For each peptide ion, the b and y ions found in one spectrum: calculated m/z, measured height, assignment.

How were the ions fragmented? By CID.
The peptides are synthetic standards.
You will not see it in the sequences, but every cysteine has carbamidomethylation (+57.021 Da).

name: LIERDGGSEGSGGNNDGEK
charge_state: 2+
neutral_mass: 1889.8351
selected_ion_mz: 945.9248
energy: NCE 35
productMz: [333.177, 356.218, 448.204, 512.319, 562.247, 608.284, 627.346, 676.290, 684.367, 733.311, 741.389, 768.319, 779.840, 790.333, 808.351, 828.421, 832.841, 872.872, 877.365, 889.383, 934.386, 957.464, 1014.485, 1063.429, 1101.517, 1150.461, 1158.539, 1207.482, 1215.560, 1264.504, 1329.603, 1379.531, 1443.646, 1535.632, 1558.673, 1615.694, 1664.674, 1744.737]
intensity: [41.0, 1.0, 9.0, 9.0, 5.0, 1.0, 78.0, 2.0, 6.0, 7.0, 11.0, 25.0, 2.0, 16.0, 3.0, 11.0, 7.0, 5.0, 9.0, 5.0, 33.0, 42.0, 16.0, 7.0, 27.0, 5.0, 14.0, 3.0, 9.0, 69.0, 16.0, 9.0, 11.0, 1.0, 100.0, 5.0, 1.0, 14.0]
ann: ["y3", "b3", "y4", "b4", "y5", "b13^2+", "b5", "y6", "b6", "y7", "b7", "y16^2+", "b16^2+", "y8", "b17^2+", "b8", "y17^2+", "b18^2+", "y9", "y18^2+", "y10", "b9", "b10", "y11", "b11", "y12", "b12", "y13", "b13", "y14", "b14", "y15", "b15", "y16", "b16", "b17", "y17", "b18"]

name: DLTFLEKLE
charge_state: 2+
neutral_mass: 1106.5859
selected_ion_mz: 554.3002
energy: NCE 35
productMz: [229.118, 261.145, 330.166, 389.239, 424.232, 440.245, 477.234, 480.774, 496.787, 518.282, 590.318, 631.366, 719.361, 778.435, 847.456, 879.482, 960.540]
intensity: [25.0, 24.0, 36.0, 44.0, 5.0, 30.0, 14.0, 10.0, 2.0, 75.0, 36.0, 98.0, 41.0, 85.0, 44.0, 75.0, 100.0]
ann: ["b2", "y2", "b3", "y3", "b7^2+", "y7^2+", "b4", "b8^2+", "y8^2+", "y4", "b5", "y5", "b6", "y6", "b7", "y7", "b8"]

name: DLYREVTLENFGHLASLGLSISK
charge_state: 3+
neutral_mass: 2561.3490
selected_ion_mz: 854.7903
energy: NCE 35
productMz: [339.166, 347.229, 434.261, 439.224, 495.766, 547.345, 548.283, 560.288, 563.335, 591.846, 604.366, 617.309, 665.380, 677.325, 690.843, 717.451, 719.354, 722.401, 776.394, 786.923, 787.884, 804.483, 843.465, 844.426, 875.520, 877.441, 879.944, 893.989, 923.460, 943.523, 980.002, 988.604, 990.525, 1008.044, 1008.513, 1065.055, 1086.095, 1108.571, 1119.568, 1125.663, 1165.113, 1167.626, 1182.684, 1208.629, 1233.611, 1329.753, 1380.679, 1437.701, 1443.795, 1574.760]
intensity: [1.2, 3.6, 8.4, 2.4, 2.4, 3.6, 3.6, 2.4, 8.4, 4.8, 18.1, 3.6, 9.6, 4.8, 7.2, 12.0, 6.0, 16.9, 13.3, 14.5, 100.0, 30.1, 21.7, 42.2, 60.3, 16.9, 39.8, 8.4, 16.9, 4.8, 8.4, 42.2, 21.7, 4.8, 41.0, 26.5, 3.6, 21.7, 24.1, 10.8, 7.2, 2.4, 14.5, 14.5, 14.5, 2.4, 10.8, 24.1, 1.2, 1.2]
ann: ["b5^2+", "y3", "y4", "b7^2+", "b8^2+", "y5", "b4", "b9^2+", "y11^2+", "y12^2+", "y6", "b10^2+", "y13^2+", "b5", "b11^2+", "y7", "b12^2+", "y14^2+", "b6", "y15^2+", "b13^2+", "y8", "y16^2+", "b14^2+", "y9", "b7", "b15^2+", "y17^2+", "b16^2+", "y18^2+", "b17^2+", "y10", "b8", "y19^2+", "b18^2+", "b19^2+", "y20^2+", "b20^2+", "b9", "y11", "b21^2+", "y21^2+", "y12", "b22^2+", "b10", "y13", "b11", "b12", "y14", "b13"]

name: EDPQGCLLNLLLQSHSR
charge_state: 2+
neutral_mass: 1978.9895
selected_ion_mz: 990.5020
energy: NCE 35
productMz: [399.210, 486.242, 614.300, 687.240, 727.385, 755.912, 800.324, 840.469, 859.930, 868.467, 903.446, 913.408, 925.981, 953.553, 1067.596, 1140.535, 1180.680, 1253.620, 1293.764, 1366.703, 1453.794, 1494.762, 1510.816, 1805.885]
intensity: [2.0, 7.0, 8.0, 1.0, 9.0, 2.0, 2.0, 8.0, 9.0, 100.0, 1.0, 5.0, 6.0, 6.0, 7.0, 3.0, 5.0, 3.0, 4.0, 2.0, 1.0, 2.0, 2.0, 1.0]
ann: ["y3", "y4", "y5", "b6", "y6", "y13^2+", "b7", "y7", "b15^2+", "y15^2+", "b16^2+", "b8", "y16^2+", "y8", "y9", "b10", "y10", "b11", "y11", "b12", "y12", "b13", "y13", "b16"]

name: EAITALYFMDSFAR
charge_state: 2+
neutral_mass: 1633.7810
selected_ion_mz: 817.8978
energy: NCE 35
productMz: [246.156, 314.171, 393.224, 415.219, 480.257, 486.256, 518.732, 575.273, 595.283, 599.340, 661.316, 717.858, 726.324, 753.376, 762.403, 873.392, 909.472, 1036.456, 1040.512, 1149.540, 1155.539, 1220.577, 1242.571, 1321.625, 1389.640, 1434.709, 1460.677]
intensity: [3.0, 4.0, 9.0, 4.0, 20.0, 17.0, 2.0, 1.0, 30.0, 24.0, 5.0, 10.0, 37.0, 7.0, 35.0, 79.0, 15.0, 100.0, 16.0, 49.0, 14.0, 16.0, 10.0, 21.0, 2.0, 2.0, 6.0]
ann: ["y2", "b3", "y3", "b4", "y4", "b5", "y8^2+", "y9^2+", "y5", "b6", "y11^2+", "y12^2+", "y6", "y13^2+", "b7", "y7", "b8", "y8", "b9", "y9", "b10", "y10", "b11", "y11", "b12", "y12", "b13"]

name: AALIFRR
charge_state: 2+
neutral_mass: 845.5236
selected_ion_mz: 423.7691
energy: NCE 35
productMz: [143.081, 175.119, 256.166, 296.190, 331.220, 352.732, 369.250, 388.250, 478.288, 516.318, 591.373, 672.419, 704.457, 775.494]
intensity: [14.9, 94.2, 68.9, 34.5, 16.1, 100.0, 10.3, 49.4, 66.7, 4.6, 34.5, 70.1, 9.2, 1.1]
ann: ["b2", "y1", "b3", "y4^2+", "y2", "y5^2+", "b4", "y6^2+", "y3", "b5", "y4", "b6", "y5", "y6"]

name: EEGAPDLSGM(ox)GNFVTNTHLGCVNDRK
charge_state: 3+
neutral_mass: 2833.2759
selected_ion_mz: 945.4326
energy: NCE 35
productMz: [303.214, 387.151, 424.706, 549.777, 599.231, 600.301, 657.323, 707.846, 712.315, 757.381, 791.383, 799.347, 830.915, 848.404, 887.936, 916.447, 937.405, 961.488, 989.965, 1018.475, 1061.991, 1102.473, 1118.534, 1176.047, 1209.028, 1224.573, 1260.092, 1266.542, 1288.603, 1344.593, 1353.124]
intensity: [2.5, 2.5, 1.3, 2.5, 2.5, 1.3, 1.3, 3.8, 1.3, 3.8, 1.3, 3.8, 5.0, 6.2, 2.5, 10.0, 2.5, 1.3, 2.5, 20.0, 36.3, 1.3, 21.3, 3.8, 2.5, 100.0, 1.3, 5.0, 10.0, 2.5, 1.3]
ann: ["y2", "b4", "y7^2+", "y9^2+", "b6", "y10^2+", "y11^2+", "y12^2+", "b7", "y13^2+", "y6", "b8", "y14^2+", "y7", "y15^2+", "y16^2+", "b18^2+", "y8", "y17^2+", "y18^2+", "y19^2+", "b21^2+", "y20^2+", "y21^2+", "b23^2+", "y22^2+", "y23^2+", "b24^2+", "y24^2+", "b25^2+", "y25^2+"]

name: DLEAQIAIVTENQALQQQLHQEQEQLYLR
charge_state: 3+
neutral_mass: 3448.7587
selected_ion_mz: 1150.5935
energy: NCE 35
productMz: [429.198, 451.266, 557.257, 564.350, 670.341, 672.339, 692.409, 741.378, 792.910, 821.452, 854.462, 856.939, 920.969, 949.510, 953.530, 977.511, 1013.029, 1054.578, 1077.059, 1078.553, 1134.080, 1198.601, 1206.611, 1298.659, 1355.201, 1379.686, 1390.720, 1425.722, 1443.715, 1447.262, 1496.759, 1500.257, 1511.291, 1546.810, 1581.789, 1609.843, 1611.331, 1638.331, 1737.902]
intensity: [4.9, 4.9, 4.9, 2.4, 12.2, 2.4, 2.4, 17.1, 4.9, 2.4, 21.9, 7.3, 12.2, 4.9, 24.4, 7.3, 12.2, 9.8, 12.2, 4.9, 19.5, 31.7, 2.4, 2.4, 100.0, 4.9, 68.3, 4.9, 7.3, 56.1, 4.9, 14.6, 21.9, 12.2, 9.8, 2.4, 4.9, 9.8, 2.4]
ann: ["b4", "y3", "b5", "y4", "b6", "y10^2+", "y5", "b7", "y12^2+", "y6", "b8", "y13^2+", "y14^2+", "y7", "b9", "y15^2+", "y16^2+", "b10", "y17^2+", "y8", "y18^2+", "y19^2+", "y9", "y21^2+", "y22^2+", "b24^2+", "y23^2+", "b13", "b25^2+", "y24^2+", "b14", "b26^2+", "y25^2+", "y26^2+", "b27^2+", "b15", "y27^2+", "b28^2+", "b16"]

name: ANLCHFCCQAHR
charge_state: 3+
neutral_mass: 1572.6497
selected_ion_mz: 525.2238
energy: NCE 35
productMz: [175.119, 186.087, 299.171, 312.178, 336.156, 383.215, 416.171, 452.184, 459.202, 489.705, 511.274, 558.235, 596.261, 631.747, 638.250, 671.304, 694.792, 700.276, 743.329, 751.814, 831.335, 903.360, 978.403]
intensity: [3.0, 9.0, 5.0, 5.0, 2.0, 10.0, 4.0, 5.0, 3.0, 13.0, 7.0, 23.0, 5.0, 3.0, 66.0, 7.0, 100.0, 8.0, 5.0, 13.0, 2.0, 1.0, 1.0]
ann: ["y1", "b2", "b3", "y2", "y5^2+", "y3", "y6^2+", "b7^2+", "b4", "y7^2+", "y4", "y8^2+", "b5", "b10^2+", "y9^2+", "y5", "y10^2+", "b11^2+", "b6", "y11^2+", "y6", "b7", "y7"]